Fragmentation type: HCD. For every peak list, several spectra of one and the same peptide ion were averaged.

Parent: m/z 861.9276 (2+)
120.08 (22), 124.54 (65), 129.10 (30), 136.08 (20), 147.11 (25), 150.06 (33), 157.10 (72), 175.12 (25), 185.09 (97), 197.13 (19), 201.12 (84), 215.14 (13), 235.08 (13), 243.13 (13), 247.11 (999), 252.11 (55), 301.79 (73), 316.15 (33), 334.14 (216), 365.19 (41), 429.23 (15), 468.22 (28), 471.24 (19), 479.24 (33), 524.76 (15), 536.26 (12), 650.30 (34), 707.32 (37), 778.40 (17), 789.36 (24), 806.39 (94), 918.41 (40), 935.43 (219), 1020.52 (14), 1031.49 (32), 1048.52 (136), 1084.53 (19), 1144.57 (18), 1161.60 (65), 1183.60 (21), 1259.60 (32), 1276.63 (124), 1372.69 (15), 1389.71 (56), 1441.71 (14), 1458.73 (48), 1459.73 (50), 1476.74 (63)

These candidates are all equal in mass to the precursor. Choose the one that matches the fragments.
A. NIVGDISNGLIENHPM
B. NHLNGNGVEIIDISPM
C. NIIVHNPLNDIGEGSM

Answer: B (NHLNGNGVEIIDISPM).

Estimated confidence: 99%
Fragment assignments: 129.10 [internal GV-CO]; 150.06 [y1]; 157.10 [internal GV]; 185.09 [internal SP]; 201.12 [internal IS]; 215.14 [internal EI-CO]; 235.08 [b2-NH3]; 243.13 [internal EI]; 247.11 [y2]; 252.11 [b2]; 316.15 [internal DIS]; 334.14 [y3]; 365.19 [b3]; 429.23 [internal IDIS]; 468.22 [b9++]; 471.24 [internal EIID]; 479.24 [b4]; 524.76 [b10++]; 536.26 [b5]; 650.30 [b6]; 707.32 [b7]; 778.40 [b15-H2O++]; 789.36 [b8-NH3]; 806.39 [b8]; 918.41 [b9-NH3]; 935.43 [b9]; 1020.52 [a10]; 1031.49 [b10-NH3]; 1048.52 [b10]; 1144.57 [b11-NH3]; 1161.60 [b11]; 1259.60 [b12-NH3]; 1276.63 [b12]; 1372.69 [b13-NH3]; 1389.71 [b13]; 1458.73 [b14-H2O]; 1459.73 [b14-NH3]; 1476.74 [b14]